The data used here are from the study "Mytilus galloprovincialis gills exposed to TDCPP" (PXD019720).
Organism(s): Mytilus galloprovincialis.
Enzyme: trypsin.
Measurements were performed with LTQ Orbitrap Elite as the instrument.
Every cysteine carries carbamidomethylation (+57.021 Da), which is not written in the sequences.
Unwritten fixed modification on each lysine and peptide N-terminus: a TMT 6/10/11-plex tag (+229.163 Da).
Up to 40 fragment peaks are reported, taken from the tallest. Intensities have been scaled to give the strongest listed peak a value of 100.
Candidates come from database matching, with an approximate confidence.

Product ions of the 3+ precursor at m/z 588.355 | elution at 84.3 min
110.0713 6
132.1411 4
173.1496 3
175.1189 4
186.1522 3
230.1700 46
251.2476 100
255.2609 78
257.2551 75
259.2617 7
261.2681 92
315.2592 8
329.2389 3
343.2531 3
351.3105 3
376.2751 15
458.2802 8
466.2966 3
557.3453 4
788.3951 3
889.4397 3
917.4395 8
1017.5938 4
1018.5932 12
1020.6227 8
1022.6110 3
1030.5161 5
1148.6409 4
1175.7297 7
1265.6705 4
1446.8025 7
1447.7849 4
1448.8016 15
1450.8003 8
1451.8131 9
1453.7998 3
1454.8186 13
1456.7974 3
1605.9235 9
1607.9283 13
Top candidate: IDENSELKK
Match probability: 90%
Runners-up: none
Elemental formula: C69[13C]12H138N15[15N]3O24
Calculated monoisotopic mass: 1762.0445 Da
Matched intensity: 16%
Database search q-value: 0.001
Protein match: isocitrate dehydrogenase (NADP(+)) (MGAL_10B082744, A0A8B6C864)
Position in protein: 370-378
Taxon: Mytilus galloprovincialis
Neutral mass: 1762.043 Da
Stretches of unproven order: E3-S5
Peaks accounted for:
intact tag: 230.1700
y1: 376.2751
a1: 315.2592
b2: 458.2802
b6: 917.4395
b7: 1030.5161
b1: 343.2531
a6: 889.4397
b5: 788.3951